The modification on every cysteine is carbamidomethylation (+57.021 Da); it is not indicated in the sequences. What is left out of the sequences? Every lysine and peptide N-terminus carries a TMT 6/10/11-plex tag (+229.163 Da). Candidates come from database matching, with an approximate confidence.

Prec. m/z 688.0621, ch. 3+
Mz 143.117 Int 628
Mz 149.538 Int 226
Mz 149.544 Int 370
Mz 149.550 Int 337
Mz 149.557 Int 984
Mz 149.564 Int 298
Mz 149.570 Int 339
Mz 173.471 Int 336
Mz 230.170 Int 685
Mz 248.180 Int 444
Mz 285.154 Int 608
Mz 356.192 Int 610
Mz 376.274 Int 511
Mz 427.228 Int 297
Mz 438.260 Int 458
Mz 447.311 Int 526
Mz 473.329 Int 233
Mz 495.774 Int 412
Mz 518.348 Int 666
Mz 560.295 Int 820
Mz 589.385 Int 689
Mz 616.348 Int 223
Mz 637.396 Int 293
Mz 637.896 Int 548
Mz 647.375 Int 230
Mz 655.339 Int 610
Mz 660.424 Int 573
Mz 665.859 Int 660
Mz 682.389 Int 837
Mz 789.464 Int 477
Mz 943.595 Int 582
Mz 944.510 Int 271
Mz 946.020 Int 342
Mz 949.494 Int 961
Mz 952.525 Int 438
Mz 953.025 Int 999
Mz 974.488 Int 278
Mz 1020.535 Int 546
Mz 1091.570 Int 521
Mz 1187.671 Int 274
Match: KAGLDEDRDVEK, 0.90
Modified residues: only the fixed ones | Monoisotopic mass: 2061.1675 Da | Explained intensity: 23% | Bonds covered: 4 of 11 | Protein: Putative U4/U6 small nuclear ribonucleoprotein (CTHT_0002950, G0RZH2) | Position in protein: 153-164
Labelled peaks: {"y1": 376.274, "y5++": 438.260, "y6++": 495.774, "y7++": 560.295, "b5": 943.595, "b7": 1187.671, "precursor-NH3+++": 682.389, "tag ion": 230.170}

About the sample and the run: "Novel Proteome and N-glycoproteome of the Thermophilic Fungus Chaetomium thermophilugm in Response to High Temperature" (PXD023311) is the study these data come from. The sample was sourced from Thermochaetoides thermophila. The protein sample was treated with trypsin for digestion. MS2 spectra: HCD, acquired on Q Exactive Plus.